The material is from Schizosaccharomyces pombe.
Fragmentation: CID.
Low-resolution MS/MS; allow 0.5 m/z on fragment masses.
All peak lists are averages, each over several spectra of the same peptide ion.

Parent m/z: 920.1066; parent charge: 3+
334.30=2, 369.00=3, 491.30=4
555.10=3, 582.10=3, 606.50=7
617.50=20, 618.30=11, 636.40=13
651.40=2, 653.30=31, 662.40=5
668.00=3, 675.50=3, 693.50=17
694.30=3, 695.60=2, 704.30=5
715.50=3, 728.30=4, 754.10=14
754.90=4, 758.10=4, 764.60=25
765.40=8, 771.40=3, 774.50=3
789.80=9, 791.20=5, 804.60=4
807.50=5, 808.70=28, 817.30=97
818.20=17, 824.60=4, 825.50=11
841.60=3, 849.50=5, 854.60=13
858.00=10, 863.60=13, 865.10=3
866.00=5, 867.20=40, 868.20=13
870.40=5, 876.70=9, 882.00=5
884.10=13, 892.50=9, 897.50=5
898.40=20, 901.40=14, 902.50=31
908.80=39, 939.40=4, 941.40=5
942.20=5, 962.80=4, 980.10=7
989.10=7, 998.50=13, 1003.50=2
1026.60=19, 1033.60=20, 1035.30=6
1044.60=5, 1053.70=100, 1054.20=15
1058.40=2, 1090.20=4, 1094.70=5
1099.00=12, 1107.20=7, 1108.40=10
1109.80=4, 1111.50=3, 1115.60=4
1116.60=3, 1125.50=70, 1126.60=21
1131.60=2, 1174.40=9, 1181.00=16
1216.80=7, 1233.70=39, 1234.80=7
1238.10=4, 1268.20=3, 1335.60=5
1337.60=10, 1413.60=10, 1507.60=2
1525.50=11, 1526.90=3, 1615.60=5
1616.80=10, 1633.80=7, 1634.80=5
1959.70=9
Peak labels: 606.50 = y(5); 693.50 = y(6) +S; 764.60 = y(7) +A; 863.60 = y(8) +V; 1233.70 = y(12); 617.50 = y(12)^2; 668.00 = y(13)^2 +T; 1633.80 = y(16) +PDS; 817.30 = y(16)^2; 867.20 = y(17)^2 +V; 1053.70 = y(20)^2 +PEF; 1181.00 = y(23)^2 +PSA; 1238.10 = y(24)^2 +N; 653.30 = b(7); 1026.60 = b(10) +PEF; 1125.50 = b(11) +V; 1337.60 = b(13) +PD; 1033.60 = b(21)^2; 675.50 = y(6)-H2O; 1616.80 = y(16)-NH3; 808.70 = y(16)-H2O^2; 858.00 = y(17)-H2O^2; 636.40 = b(7)-NH3; 989.10 = b(20)-H2O^2; 765.40 = y(7) M+1; 1126.60 = b(11) M+1; 1234.80 = y(12) M+1; 1634.80 = y(16) M+1
Leading candidate: VALNPSAPEFVPDSTPSDAVASETDNK
Confidence in the match: 0.99
PTMs: none
Explained intensity: 56%
Cleavages seen: 12 of 26
From protein: THO complex subunit 2 (tho2, Q09779)
Position in protein: 1337-1363